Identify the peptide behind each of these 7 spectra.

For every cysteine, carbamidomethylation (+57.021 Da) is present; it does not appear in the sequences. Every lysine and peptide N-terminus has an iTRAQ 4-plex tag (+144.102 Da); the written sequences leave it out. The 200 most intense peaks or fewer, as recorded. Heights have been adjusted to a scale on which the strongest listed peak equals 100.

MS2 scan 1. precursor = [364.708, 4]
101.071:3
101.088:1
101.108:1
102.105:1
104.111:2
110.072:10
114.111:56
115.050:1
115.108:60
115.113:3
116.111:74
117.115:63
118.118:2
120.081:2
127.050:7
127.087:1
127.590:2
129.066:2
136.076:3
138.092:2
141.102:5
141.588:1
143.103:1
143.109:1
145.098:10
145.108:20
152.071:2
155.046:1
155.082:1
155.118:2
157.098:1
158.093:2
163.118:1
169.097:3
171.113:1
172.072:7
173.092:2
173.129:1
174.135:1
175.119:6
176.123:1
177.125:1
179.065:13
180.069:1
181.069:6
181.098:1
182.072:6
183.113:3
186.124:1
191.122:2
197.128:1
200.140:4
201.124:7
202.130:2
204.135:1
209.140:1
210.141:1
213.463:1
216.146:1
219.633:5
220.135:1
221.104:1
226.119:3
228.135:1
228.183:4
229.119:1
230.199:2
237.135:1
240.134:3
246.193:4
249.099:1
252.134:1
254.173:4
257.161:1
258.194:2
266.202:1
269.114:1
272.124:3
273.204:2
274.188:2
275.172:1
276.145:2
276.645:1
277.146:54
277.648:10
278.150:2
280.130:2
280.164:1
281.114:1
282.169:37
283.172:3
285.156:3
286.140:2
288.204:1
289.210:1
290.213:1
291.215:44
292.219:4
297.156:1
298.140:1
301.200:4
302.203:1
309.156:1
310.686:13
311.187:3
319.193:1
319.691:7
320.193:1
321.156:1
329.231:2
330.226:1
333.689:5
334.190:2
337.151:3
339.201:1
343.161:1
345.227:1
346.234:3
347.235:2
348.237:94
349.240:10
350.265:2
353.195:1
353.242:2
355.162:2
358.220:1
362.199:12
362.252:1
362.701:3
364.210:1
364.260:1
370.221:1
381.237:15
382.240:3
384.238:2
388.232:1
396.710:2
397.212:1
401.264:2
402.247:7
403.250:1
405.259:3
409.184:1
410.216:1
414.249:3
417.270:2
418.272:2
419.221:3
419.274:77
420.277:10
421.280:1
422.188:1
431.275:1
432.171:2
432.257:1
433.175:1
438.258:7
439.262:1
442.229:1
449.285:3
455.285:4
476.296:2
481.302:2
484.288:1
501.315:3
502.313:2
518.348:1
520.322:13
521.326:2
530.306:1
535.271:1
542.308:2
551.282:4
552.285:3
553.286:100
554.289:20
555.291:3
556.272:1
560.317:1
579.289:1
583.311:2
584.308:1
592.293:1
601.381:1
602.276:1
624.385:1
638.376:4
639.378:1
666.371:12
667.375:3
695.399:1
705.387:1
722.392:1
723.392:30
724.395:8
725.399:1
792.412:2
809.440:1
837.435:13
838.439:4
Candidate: HVGDLGNVTAGK, 0.99
Mods: only the fixed ones | Theoretical neutral mass: 1454.8085 Da | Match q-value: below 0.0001 | Protein: Superoxide dismutase [Cu-Zn] (Sod1, P08228) | Species: Mus musculus
Annotation:
- AG-CO internal, 101.071
- immonium H, 110.072
- reporter ion, 114.111
- reporter ion, 115.108
- reporter ion, 115.113
- reporter ion, 116.111
- reporter ion, 117.115
- reporter ion M+1, 118.118
- AG internal, 129.066
- b1++, 141.588
- TA-CO internal, 145.098
- tag ion, 145.108
- TA-H2O internal, 155.082
- VG internal, 157.098
- LG internal, 171.113
- GN internal, 172.072
- TA internal, 173.092
- VT-CO internal, 173.129
- VT-H2O internal, 183.113
- b2++, 191.122
- VT internal, 201.124
- b3++, 219.633
- b3++ M+1, 220.135
- DL internal, 229.119
- a1, 254.173
- VGD internal, 272.124
- y1-H2O, 273.204
- y1-NH3, 274.188
- b4++, 277.146
- b4++ M+1, 277.648
- b4++ M+2, 278.150
- b1, 282.169
- b1 M+1, 283.172
- LGN internal, 285.156
- GDL internal, 286.140
- y1, 291.215
- y1 M+1, 292.219
- y2-H2O, 330.226
- b5++, 333.689
- b5++ M+1, 334.190
- GDLG internal, 343.161
- y2, 348.237
- y2 M+1, 349.240
- b6-H2O++, 353.195
- a2, 353.242
- b6++, 362.199
- b6++ M+1, 362.701
- b2, 381.237
- b2 M+1, 382.240
- y3-H2O, 401.264
- y3-NH3, 402.247
- y3-NH3 M+1, 403.250
- b7-H2O++, 410.216
- b7++, 419.221
- y3, 419.274
- y3 M+1, 420.277
- y3 M+2, 421.280
- b3, 438.258
- b3 M+1, 439.262
- y4-H2O, 502.313
- y4, 520.322
- y4 M+1, 521.326
- b4-H2O, 535.271
- b4, 553.286
- b4 M+1, 554.289
- b4 M+2, 555.291
- b11++, 583.311
- y5-H2O, 601.381
- a5, 638.376
- a5 M+1, 639.378
- b5, 666.371
- b5 M+1, 667.375
- a6, 695.399
- b6-H2O, 705.387
- b6, 723.392
- b6 M+1, 724.395
- b6 M+2, 725.399
- a7, 809.440
- b7, 837.435
- b7 M+1, 838.439

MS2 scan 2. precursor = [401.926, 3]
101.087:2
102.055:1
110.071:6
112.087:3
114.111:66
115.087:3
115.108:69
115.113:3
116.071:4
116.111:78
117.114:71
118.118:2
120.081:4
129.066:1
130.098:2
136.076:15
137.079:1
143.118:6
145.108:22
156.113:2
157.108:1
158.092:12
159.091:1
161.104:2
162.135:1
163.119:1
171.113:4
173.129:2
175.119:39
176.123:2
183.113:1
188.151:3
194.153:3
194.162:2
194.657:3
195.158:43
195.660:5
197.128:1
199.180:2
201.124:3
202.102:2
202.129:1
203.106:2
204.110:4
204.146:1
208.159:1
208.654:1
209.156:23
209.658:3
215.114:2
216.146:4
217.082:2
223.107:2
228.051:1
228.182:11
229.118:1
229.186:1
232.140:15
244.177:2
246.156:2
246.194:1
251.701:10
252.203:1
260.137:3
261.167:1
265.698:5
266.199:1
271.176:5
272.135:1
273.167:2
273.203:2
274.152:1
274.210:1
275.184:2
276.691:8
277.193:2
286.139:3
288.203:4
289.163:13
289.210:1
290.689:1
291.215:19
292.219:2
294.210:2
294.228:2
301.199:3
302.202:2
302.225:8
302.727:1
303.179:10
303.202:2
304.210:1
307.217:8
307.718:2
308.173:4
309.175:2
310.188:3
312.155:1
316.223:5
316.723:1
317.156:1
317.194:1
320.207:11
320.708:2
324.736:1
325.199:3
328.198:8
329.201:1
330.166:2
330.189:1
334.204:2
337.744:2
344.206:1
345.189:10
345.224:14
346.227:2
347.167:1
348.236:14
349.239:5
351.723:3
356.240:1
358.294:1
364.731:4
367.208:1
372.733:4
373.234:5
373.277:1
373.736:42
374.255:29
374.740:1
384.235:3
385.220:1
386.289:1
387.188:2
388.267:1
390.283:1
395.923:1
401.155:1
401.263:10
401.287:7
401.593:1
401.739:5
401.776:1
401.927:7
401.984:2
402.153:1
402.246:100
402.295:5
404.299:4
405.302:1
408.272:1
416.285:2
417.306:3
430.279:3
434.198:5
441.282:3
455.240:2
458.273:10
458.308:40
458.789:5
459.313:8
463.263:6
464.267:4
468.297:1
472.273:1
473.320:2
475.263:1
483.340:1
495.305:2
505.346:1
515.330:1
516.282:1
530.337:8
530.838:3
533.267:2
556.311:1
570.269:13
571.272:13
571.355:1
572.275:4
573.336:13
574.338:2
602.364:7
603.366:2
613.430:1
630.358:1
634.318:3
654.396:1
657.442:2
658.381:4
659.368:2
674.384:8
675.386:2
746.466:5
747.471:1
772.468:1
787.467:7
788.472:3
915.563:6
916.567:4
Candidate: KLTDIGIR, 0.99
Mods: only the fixed ones | Theoretical neutral mass: 1202.7590 Da | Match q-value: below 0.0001 | Protein: Long-chain specific acyl-CoA dehydrogenase, mitochondrial (Acadl, A0A0R4J083) | Species: Mus musculus
Annotation:
- immonium R-NH3, 112.087
- reporter ion, 114.111
- reporter ion, 115.108
- reporter ion, 115.113
- reporter ion, 116.111
- reporter ion, 117.114
- reporter ion M+1, 118.118
- tag ion, 145.108
- y1-H2O, 157.108
- y1-NH3, 158.092
- y1, 175.119
- y1 M+1, 176.123
- b1++, 209.156
- b1++ M+1, 209.658
- b2++, 265.698
- b2++ M+1, 266.199
- y2-NH3, 271.176
- DIG internal, 286.139
- y2, 288.203
- b3-H2O++, 307.217
- b3-H2O++ M+1, 307.718
- LTD-H2O internal, 312.155
- b3++, 316.223
- b3++ M+1, 316.723
- y3-NH3, 328.198
- y3-NH3 M+1, 329.201
- LTD internal, 330.166
- y3, 345.224
- y3 M+1, 346.227
- b4-H2O++, 364.731
- b4++, 373.736
- TDIG internal, 387.188
- p-H2O+++, 395.923
- p+++, 401.927
- b1, 417.306
- b5++, 430.279
- y4-NH3, 441.282
- y4, 458.308
- b6++, 458.789
- y4 M+1, 459.313
- b7++, 515.330
- y5-NH3, 556.311
- y5, 573.336
- y5 M+1, 574.338
- b3-H2O, 613.430
- y6, 674.384
- y6 M+1, 675.386
- b4, 746.466
- b4 M+1, 747.471
- y7, 787.467
- y7 M+1, 788.472

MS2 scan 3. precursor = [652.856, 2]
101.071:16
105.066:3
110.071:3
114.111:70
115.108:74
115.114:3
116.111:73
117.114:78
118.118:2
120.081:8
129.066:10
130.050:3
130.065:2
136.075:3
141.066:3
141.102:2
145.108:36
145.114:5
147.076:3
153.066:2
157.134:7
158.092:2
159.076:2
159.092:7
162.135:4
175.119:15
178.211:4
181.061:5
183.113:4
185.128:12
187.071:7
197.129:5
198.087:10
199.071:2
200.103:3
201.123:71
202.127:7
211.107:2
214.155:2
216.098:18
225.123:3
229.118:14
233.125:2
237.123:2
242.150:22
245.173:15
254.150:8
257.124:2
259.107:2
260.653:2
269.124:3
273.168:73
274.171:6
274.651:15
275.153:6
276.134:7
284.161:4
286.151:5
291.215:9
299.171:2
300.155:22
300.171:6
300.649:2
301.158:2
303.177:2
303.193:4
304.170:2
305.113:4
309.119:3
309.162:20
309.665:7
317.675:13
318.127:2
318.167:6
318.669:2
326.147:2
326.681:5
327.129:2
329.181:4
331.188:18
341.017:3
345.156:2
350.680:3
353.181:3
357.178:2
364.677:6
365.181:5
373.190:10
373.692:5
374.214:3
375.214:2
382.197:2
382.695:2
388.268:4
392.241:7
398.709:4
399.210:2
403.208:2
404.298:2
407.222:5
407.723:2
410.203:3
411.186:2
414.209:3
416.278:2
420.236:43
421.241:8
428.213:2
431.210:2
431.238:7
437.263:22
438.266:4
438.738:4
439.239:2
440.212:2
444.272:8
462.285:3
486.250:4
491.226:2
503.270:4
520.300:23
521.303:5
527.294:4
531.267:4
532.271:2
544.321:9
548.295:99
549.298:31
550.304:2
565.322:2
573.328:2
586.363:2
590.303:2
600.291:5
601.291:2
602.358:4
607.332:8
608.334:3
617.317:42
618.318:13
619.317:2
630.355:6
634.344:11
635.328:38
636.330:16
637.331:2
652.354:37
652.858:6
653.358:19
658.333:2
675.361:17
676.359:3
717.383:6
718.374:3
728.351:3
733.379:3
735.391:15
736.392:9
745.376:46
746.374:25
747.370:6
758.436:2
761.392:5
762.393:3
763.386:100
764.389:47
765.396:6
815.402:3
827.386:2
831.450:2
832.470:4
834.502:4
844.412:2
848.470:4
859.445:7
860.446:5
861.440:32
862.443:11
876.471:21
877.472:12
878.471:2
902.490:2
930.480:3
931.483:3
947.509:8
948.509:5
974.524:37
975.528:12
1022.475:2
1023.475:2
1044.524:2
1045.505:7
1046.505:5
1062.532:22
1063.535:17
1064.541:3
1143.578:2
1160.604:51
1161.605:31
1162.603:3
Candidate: WLWMLGAQR, 0.90
Mods: only the fixed ones | Theoretical neutral mass: 1303.6981 Da | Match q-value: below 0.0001 | Protein: S-adenosyl-L-methionine-dependent tRNA 4-demethylwyosine synthase TYW1 (Tyw1, Q8BJM7) | Species: Mus musculus
Annotation:
- immonium Q, 101.071
- reporter ion, 114.111
- reporter ion, 115.108
- reporter ion, 115.114
- reporter ion, 116.111
- reporter ion, 117.114
- reporter ion M+1, 118.118
- tag ion, 145.108
- y1-NH3, 158.092
- immonium W, 159.092
- y1, 175.119
- y2-NH3, 286.151
- y2, 303.177
- a1, 303.193
- b1, 331.188
- y3, 374.214
- y4-NH3, 414.209
- a2, 416.278
- y4, 431.238
- b2, 444.272
- y5-NH3, 527.294
- y5, 544.321
- a3, 602.358
- b3, 630.355
- p++, 652.858
- y6-NH3, 658.333
- y6, 675.361
- y6 M+1, 676.359
- b4, 761.392
- b4 M+1, 762.393
- y7-NH3, 844.412
- y7, 861.440
- y7 M+1, 862.443
- y8, 974.524
- y8 M+1, 975.528

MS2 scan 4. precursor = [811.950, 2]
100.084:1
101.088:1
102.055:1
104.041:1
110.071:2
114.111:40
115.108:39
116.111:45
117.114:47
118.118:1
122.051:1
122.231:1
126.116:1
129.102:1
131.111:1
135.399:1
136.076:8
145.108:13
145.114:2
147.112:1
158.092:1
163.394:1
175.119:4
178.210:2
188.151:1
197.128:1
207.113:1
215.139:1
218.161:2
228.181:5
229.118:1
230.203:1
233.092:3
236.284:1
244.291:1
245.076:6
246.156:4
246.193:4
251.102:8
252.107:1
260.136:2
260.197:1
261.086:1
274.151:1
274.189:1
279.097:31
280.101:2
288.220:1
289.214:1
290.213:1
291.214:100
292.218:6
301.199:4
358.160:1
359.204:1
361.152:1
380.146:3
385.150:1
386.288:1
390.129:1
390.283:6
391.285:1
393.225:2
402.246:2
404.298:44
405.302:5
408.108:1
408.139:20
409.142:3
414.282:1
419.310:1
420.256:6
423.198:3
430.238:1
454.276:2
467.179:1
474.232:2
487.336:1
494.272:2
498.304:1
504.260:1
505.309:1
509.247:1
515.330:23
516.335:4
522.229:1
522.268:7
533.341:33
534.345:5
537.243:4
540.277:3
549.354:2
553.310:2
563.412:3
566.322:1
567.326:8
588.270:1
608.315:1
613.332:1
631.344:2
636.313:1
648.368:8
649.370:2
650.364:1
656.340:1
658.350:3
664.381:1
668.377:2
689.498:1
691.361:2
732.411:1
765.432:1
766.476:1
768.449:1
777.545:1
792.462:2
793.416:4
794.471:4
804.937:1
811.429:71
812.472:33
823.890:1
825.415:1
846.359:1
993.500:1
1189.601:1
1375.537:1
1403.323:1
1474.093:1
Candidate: VDDNEETIKK, 0.90
Mods: only the fixed ones | Theoretical neutral mass: 1621.8888 Da | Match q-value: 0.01 | Protein: Adenylate kinase isoenzyme 1 (Ak1, Q9R0Y5) | Species: Mus musculus
Annotation:
- immonium E, 102.055
- reporter ion, 114.111
- reporter ion, 115.108
- reporter ion, 116.111
- reporter ion, 117.114
- reporter ion M+1, 118.118
- tag ion, 145.108
- y1-NH3, 274.189
- y1, 291.214
- y1 M+1, 292.218
- b2, 359.204
- b3, 474.232
- TIK internal, 487.336
- y2, 563.412
- b4, 588.270
- y4, 777.545
- b6, 846.359

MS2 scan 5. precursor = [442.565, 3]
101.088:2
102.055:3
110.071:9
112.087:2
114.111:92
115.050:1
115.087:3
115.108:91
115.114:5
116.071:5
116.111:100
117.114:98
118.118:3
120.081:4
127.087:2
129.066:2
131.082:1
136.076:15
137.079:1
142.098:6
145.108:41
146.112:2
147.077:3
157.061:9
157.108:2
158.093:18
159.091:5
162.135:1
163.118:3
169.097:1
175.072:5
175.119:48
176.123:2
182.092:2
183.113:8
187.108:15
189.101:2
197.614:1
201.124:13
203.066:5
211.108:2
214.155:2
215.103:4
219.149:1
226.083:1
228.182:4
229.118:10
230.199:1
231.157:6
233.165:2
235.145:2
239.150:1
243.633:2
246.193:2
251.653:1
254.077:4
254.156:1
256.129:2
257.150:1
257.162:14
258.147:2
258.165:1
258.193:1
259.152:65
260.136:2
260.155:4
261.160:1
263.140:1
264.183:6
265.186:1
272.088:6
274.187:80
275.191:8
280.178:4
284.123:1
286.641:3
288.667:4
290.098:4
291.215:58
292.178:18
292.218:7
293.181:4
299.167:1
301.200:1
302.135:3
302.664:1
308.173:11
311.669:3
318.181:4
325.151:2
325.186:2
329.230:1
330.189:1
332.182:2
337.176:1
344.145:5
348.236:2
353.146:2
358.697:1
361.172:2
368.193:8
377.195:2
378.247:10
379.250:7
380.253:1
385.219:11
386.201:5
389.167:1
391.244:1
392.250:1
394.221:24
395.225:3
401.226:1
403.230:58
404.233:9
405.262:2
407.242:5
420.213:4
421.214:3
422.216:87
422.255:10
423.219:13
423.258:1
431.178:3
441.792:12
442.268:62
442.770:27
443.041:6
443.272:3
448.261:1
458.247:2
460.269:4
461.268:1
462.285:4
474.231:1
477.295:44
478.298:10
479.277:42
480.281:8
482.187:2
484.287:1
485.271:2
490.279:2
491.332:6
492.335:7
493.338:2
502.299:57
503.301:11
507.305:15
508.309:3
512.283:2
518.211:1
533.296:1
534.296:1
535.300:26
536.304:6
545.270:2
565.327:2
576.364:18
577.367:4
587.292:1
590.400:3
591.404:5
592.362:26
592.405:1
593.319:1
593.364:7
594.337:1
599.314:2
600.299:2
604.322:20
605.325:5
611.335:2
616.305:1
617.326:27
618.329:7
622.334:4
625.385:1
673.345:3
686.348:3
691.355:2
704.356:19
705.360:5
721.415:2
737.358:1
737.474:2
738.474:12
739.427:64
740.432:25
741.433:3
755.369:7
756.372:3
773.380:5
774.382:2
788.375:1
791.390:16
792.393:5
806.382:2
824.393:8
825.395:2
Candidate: NYLSSDVEVR, 0.99
Mods: only the fixed ones | Theoretical neutral mass: 1324.6745 Da | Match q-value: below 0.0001 | Protein: Glycerol-3-phosphate dehydrogenase, mitochondrial (Gpd2, Q64521) | Species: Mus musculus
Annotation:
- immonium E, 102.055
- immonium R-NH3, 112.087
- reporter ion, 114.111
- reporter ion, 115.108
- reporter ion, 115.114
- reporter ion, 116.111
- reporter ion, 117.114
- reporter ion M+1, 118.118
- immonium Y, 136.076
- immonium Y M+1, 137.079
- tag ion, 145.108
- tag ion M+1, 146.112
- SS-CO internal, 147.077
- SS-H2O internal, 157.061
- y1-H2O, 157.108
- y1-NH3, 158.093
- SS internal, 175.072
- y1, 175.119
- y1 M+1, 176.123
- LS-H2O internal, 183.113
- DV-CO internal, 187.108
- LS internal, 201.124
- SD internal, 203.066
- VE-H2O internal, 211.108
- DV internal, 215.103
- VE internal, 229.118
- a1, 231.157
- y4++, 251.653
- y2-NH3, 257.162
- y2-NH3 M+1, 258.165
- b1, 259.152
- b1 M+1, 260.155
- b1 M+2, 261.160
- SSD-H2O internal, 272.088
- y2, 274.187
- y2 M+1, 275.191
- SDV-H2O internal, 284.123
- SSD internal, 290.098
- SDV internal, 302.135
- DVE internal, 344.145
- y3-H2O, 385.219
- y3-NH3, 386.201
- SSDV internal, 389.167
- a2, 394.221
- a2 M+1, 395.225
- y3, 403.230
- y3 M+1, 404.233
- b2, 422.216
- b2 M+1, 423.219
- SDVE internal, 431.178
- y4-H2O, 484.287
- y4-NH3, 485.271
- y4, 502.299
- y4 M+1, 503.301
- a3, 507.305
- a3 M+1, 508.309
- b3, 535.300
- b3 M+1, 536.304
- a4, 594.337
- y5-H2O, 599.314
- y5-NH3, 600.299
- b4-H2O, 604.322
- b4-H2O M+1, 605.325
- y5, 617.326
- y5 M+1, 618.329
- b4, 622.334
- y6-H2O, 686.348
- b5-H2O, 691.355
- y6, 704.356
- y6 M+1, 705.360
- y7-H2O, 773.380
- y7-H2O M+1, 774.382
- y7, 791.390
- y7 M+1, 792.393
- b6-H2O, 806.382
- b6, 824.393
- b6 M+1, 825.395

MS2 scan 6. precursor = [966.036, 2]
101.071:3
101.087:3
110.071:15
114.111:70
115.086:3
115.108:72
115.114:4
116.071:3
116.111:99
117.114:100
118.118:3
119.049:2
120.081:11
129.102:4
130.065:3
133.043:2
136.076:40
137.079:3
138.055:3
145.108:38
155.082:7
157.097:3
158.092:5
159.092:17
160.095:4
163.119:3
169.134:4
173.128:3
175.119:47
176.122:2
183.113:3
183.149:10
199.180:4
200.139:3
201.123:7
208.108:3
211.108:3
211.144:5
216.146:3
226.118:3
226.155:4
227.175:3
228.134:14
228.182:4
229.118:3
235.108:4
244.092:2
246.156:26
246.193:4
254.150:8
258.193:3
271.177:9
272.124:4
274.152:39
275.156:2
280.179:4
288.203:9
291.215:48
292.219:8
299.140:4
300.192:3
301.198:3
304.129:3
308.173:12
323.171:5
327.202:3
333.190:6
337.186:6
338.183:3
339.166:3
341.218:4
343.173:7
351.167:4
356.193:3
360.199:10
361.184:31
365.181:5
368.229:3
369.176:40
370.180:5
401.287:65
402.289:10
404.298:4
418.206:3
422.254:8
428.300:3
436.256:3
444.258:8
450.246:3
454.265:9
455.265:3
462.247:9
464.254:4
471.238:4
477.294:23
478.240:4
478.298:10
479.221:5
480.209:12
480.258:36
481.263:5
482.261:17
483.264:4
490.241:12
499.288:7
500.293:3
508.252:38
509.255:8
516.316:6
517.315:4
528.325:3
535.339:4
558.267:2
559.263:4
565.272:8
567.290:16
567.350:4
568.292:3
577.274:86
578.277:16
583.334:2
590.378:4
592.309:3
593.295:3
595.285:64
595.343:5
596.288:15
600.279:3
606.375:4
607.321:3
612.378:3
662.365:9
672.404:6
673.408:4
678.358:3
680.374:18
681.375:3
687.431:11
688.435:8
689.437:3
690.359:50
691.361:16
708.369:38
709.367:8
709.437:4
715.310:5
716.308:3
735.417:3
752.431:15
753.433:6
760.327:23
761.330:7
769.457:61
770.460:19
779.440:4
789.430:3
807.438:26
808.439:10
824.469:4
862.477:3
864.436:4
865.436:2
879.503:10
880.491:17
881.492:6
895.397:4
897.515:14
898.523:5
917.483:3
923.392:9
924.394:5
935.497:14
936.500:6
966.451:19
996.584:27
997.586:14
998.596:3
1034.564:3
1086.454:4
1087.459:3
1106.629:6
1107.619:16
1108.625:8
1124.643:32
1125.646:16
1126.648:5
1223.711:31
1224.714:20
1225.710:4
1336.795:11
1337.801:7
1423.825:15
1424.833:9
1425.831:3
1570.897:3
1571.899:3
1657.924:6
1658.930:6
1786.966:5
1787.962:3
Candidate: ESFSLVQVQPGVDIIR, 0.99
Mods: only the fixed ones | Theoretical neutral mass: 1930.0646 Da | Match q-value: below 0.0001 | Protein: Large proline-rich protein BAG6 (Bag6, Q9Z1R2) | Species: Mus musculus
Annotation:
- immonium Q, 101.071
- reporter ion, 114.111
- reporter ion, 115.108
- reporter ion, 115.114
- reporter ion, 116.111
- reporter ion, 117.114
- reporter ion M+1, 118.118
- immonium F, 120.081
- GV-CO internal, 129.102
- tag ion, 145.108
- PG internal, 155.082
- GV internal, 157.097
- y1-NH3, 158.092
- SL-CO internal, 173.128
- y1, 175.119
- y1 M+1, 176.122
- SL-H2O internal, 183.113
- II-CO internal, 199.180
- VQ-CO internal, 200.139
- SL internal, 201.123
- QP internal, 226.118
- II internal, 227.175
- VQ internal, 228.134
- DI internal, 229.118
- SF internal, 235.108
- a1, 246.156
- PGV internal, 254.150
- y2-NH3, 271.177
- GVD internal, 272.124
- b1, 274.152
- b1 M+1, 275.156
- y2, 288.203
- SLV internal, 300.192
- VQV internal, 327.202
- a2, 333.190
- LVQ internal, 341.218
- b2-H2O, 343.173
- QVQ internal, 356.193
- b2, 361.184
- PGVD internal, 369.176
- PGVD internal M+1, 370.180
- y3, 401.287
- y3 M+1, 402.289
- VQVQ internal, 455.265
- a3, 480.258
- a3 M+1, 481.263
- PGVDI internal, 482.261
- PGVDI internal M+1, 483.264
- b3-H2O, 490.241
- y4-NH3, 499.288
- y4-NH3 M+1, 500.293
- b3, 508.252
- b3 M+1, 509.255
- y4, 516.316
- y4 M+1, 517.315
- a4, 567.290
- a4 M+1, 568.292
- b4-H2O, 577.274
- b4-H2O M+1, 578.277
- b4, 595.285
- PGVDII internal, 595.343
- b4 M+1, 596.288
- y6, 672.404
- y6 M+1, 673.408
- a5, 680.374
- a5 M+1, 681.375
- b5-H2O, 690.359
- b5-H2O M+1, 691.361
- b5, 708.369
- b5 M+1, 709.367
- y7-NH3, 752.431
- y7-NH3 M+1, 753.433
- y7, 769.457
- y7 M+1, 770.460
- a6, 779.440
- b6-H2O, 789.430
- b6, 807.438
- b6 M+1, 808.439
- y8-H2O, 879.503
- y8-NH3, 880.491
- y8-NH3 M+1, 881.492
- y8, 897.515
- y8 M+1, 898.523
- b7-H2O, 917.483
- b7, 935.497
- b7 M+1, 936.500
- y9, 996.584
- y9 M+1, 997.586
- y9 M+2, 998.596
- b8, 1034.564
- y10-H2O, 1106.629
- y10-NH3, 1107.619
- y10-NH3 M+1, 1108.625
- y10, 1124.643
- y10 M+1, 1125.646
- y10 M+2, 1126.648
- y11, 1223.711
- y11 M+1, 1224.714
- y11 M+2, 1225.710
- y12, 1336.795
- y12 M+1, 1337.801
- y13, 1423.825
- y13 M+1, 1424.833
- y13 M+2, 1425.831
- y14, 1570.897
- y14 M+1, 1571.899
- y15, 1657.924
- y15 M+1, 1658.930

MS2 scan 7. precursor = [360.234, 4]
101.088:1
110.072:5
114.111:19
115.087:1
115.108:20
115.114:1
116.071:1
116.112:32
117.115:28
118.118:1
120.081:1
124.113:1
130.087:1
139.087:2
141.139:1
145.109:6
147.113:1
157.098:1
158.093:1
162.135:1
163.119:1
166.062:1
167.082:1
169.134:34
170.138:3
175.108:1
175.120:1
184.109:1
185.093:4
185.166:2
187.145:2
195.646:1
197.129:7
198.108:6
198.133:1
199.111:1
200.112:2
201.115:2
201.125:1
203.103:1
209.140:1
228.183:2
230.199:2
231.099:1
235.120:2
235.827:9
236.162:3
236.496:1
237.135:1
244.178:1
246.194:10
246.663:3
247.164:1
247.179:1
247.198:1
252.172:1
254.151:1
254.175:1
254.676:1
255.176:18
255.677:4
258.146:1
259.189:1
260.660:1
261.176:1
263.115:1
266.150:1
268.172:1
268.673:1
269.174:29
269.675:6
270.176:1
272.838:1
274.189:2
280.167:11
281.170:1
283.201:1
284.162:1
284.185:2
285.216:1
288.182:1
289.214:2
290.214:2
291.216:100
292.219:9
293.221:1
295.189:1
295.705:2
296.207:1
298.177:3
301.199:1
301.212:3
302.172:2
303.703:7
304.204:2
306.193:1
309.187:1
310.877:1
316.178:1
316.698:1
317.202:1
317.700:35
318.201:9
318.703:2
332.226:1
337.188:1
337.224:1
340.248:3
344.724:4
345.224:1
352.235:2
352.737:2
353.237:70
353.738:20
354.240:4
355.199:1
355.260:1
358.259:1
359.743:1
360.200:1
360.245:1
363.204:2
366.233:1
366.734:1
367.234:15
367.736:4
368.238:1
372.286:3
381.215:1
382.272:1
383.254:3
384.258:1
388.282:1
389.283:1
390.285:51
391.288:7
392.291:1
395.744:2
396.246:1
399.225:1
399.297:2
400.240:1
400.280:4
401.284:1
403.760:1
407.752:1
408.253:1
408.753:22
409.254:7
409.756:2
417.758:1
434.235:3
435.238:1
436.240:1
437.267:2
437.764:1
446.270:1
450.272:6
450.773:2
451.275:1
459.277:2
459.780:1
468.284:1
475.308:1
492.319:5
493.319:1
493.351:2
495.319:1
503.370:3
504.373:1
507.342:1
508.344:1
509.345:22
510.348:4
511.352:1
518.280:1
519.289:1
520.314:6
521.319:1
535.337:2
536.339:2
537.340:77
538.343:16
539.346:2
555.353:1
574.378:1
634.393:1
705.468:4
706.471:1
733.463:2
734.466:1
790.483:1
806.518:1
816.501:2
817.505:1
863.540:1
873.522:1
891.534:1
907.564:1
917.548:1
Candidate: RVHPVTTLVK, 0.99
Mods: only the fixed ones | Theoretical neutral mass: 1436.9071 Da | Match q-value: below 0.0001 | Protein: L-lactate dehydrogenase C chain (Ldhc, P00342) | Species: Mus musculus
Annotation:
- immonium H, 110.072
- reporter ion, 114.111
- reporter ion, 115.108
- reporter ion, 115.114
- reporter ion, 116.112
- reporter ion, 117.115
- reporter ion M+1, 118.118
- tag ion, 145.109
- PV-CO internal, 169.134
- PV-CO internal M+1, 170.138
- TT-CO internal, 175.108
- TT-H2O internal, 185.093
- y2++, 195.646
- PV internal, 197.129
- PV internal M+1, 198.133
- VT internal, 201.125
- TT internal, 203.103
- VH-CO internal, 209.140
- HP internal, 235.120
- VH internal, 237.135
- b3-NH3++, 260.660
- b3++, 269.174
- b3++ M+1, 269.675
- b3++ M+2, 270.176
- y1-NH3, 274.189
- PVT-H2O internal, 280.167
- PVT-H2O internal M+1, 281.170
- VTT-H2O internal, 284.162
- y1, 291.216
- y1 M+1, 292.219
- y1 M+2, 293.221
- PVT internal, 298.177
- b1, 301.212
- VTT internal, 302.172
- b4-NH3++, 309.187
- b4++, 317.700
- b4++ M+1, 318.201
- b4++ M+2, 318.703
- y5-NH3++, 344.724
- y5-NH3++ M+1, 345.224
- y5++, 353.237
- y5++ M+1, 353.738
- y5++ M+2, 354.240
- b5++, 367.234
- b5++ M+1, 367.736
- b5++ M+2, 368.238
- a2, 372.286
- b2-H2O, 382.272
- b2-NH3, 383.254
- b2-NH3 M+1, 384.258
- y2, 390.285
- y2 M+1, 391.288
- y2 M+2, 392.291
- PVTT internal, 399.225
- b2, 400.280
- b2 M+1, 401.284
- b6-H2O++, 408.753
- b6-H2O++ M+1, 409.254
- b6-H2O++ M+2, 409.756
- b6++, 417.758
- HPVT internal, 435.238
- b7-H2O++, 459.277
- b7-H2O++ M+1, 459.780
- b7++, 468.284
- y3, 503.370
- y3 M+1, 504.373
- a3, 509.345
- a3 M+1, 510.348
- a3 M+2, 511.352
- b3-NH3, 520.314
- b3-NH3 M+1, 521.319
- b3, 537.340
- b3 M+1, 538.343
- b3 M+2, 539.346
- b4, 634.393
- y5, 705.468
- y5 M+1, 706.471
- b5, 733.463
- b5 M+1, 734.466
- b6-H2O, 816.501
- b6-H2O M+1, 817.505
- b7-H2O, 917.548

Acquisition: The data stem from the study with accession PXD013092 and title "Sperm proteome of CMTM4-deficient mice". Derived from Mus musculus. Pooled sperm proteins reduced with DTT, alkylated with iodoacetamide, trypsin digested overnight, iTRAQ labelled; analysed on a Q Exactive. The sample: material: sperm; itraq mix: Cmtm4 knockout and wild type. Proteolysis: trypsin. The spectra were recorded on Q Exactive.